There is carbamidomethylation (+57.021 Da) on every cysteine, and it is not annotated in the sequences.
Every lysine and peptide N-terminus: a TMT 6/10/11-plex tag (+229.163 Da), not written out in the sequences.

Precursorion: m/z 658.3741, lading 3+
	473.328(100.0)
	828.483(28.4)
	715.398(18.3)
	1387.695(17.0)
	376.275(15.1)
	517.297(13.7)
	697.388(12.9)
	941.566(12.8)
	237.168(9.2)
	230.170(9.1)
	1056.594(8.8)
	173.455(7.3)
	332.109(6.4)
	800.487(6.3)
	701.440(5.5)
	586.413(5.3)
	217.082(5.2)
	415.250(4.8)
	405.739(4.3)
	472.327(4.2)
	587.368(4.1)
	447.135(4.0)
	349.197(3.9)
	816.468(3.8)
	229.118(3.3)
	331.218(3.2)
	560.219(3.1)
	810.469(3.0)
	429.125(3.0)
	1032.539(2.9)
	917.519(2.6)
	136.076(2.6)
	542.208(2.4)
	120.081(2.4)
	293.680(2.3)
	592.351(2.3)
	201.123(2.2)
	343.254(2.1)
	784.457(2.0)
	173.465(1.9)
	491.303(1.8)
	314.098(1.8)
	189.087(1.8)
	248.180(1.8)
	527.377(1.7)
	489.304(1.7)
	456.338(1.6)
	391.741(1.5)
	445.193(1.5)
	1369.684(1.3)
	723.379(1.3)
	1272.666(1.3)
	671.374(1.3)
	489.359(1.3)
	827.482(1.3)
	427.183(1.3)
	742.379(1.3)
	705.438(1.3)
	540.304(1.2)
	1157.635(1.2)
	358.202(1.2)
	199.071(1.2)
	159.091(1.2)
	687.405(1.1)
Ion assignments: 159.091 [immonium W]; 189.087 [int DT-CO]; 199.071 [int DT-H2O]; 201.123 [int LD-CO]; 217.082 [int DT]; 229.118 [int LD]; 230.170 [cleaved tag]; 237.168 [y2^2]; 314.098 [int DTD-H2O]; 331.218 [b1]; 332.109 [int DTD]; 376.275 [y1]; 445.193 [int LDTD]; 447.135 [int DTDD]; 473.328 [y2]; 489.304 [a2]; 517.297 [b2]; 540.304 [int PTILD]; 586.413 [y3]; 671.374 [y10-H2O^2]; 687.405 [a4]; 697.388 [b4-H2O]; 701.440 [y4]; 715.398 [b4]; 800.487 [a5]; 810.469 [b5-H2O]; 816.468 [y5]; 828.483 [b5]; 917.519 [y6]; 941.566 [b6]; 1032.539 [y7]; 1056.594 [b7]; 1157.635 [b8]; 1272.666 [b9]; 1369.684 [b10-H2O]; 1387.695 [b10]
Peptide: TWPTILDTDDIPK (prob. 0.99)
Mods: only the fixed ones | Chemical formula: C85[13C]8H147N17[15N]2O27 | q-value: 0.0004 | From protein: Disco-interacting protein 2 homolog A (DIP2A, Q14689) | Protein's organism: Homo sapiens

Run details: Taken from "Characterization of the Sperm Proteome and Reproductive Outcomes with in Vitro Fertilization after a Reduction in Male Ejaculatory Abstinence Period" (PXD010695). Material from Homo sapiens was analysed. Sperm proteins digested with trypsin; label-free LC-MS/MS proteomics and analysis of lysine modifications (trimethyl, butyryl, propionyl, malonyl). The sample: material: sperm from semen; clinical group: normal. The enzyme used for digestion was trypsin. Fragmentation: HCD; instrument: Orbitrap Fusion.